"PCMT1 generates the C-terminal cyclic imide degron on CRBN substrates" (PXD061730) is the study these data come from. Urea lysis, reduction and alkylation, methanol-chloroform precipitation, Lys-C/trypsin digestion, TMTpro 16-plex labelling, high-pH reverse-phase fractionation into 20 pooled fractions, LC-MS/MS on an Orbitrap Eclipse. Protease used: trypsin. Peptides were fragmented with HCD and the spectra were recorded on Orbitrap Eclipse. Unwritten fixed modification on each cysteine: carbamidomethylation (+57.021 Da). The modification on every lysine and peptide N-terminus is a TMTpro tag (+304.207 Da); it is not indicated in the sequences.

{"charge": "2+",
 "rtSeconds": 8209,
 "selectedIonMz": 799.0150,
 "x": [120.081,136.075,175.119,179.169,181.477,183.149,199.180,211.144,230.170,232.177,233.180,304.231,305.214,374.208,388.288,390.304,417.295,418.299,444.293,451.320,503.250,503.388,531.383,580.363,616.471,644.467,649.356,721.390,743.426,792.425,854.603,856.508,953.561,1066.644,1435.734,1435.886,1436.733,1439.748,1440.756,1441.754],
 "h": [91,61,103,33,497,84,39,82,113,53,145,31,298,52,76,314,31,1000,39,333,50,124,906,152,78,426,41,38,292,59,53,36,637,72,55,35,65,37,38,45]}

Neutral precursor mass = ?
The neutral mass is 1596.015 Da, from (m/z − 1.00728) × 2.

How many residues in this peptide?
It contains 8 residues.

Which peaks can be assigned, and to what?
y1: 451.320
y2: 580.363
y3: 743.426
y4: 856.508
y5: 953.561
y6: 1066.644
b1: 418.299
b2: 531.383
b3: 644.467
b5: 854.603
a1: 390.304
a2: 503.388
a3: 616.471
int. IP-28: 183.149
int. IP: 211.144
int. PIY: 374.208
int. PIYE: 503.250
Imm-Y: 136.075
whole tag: 305.214

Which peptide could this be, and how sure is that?
1. LIIPIYEK - 0.99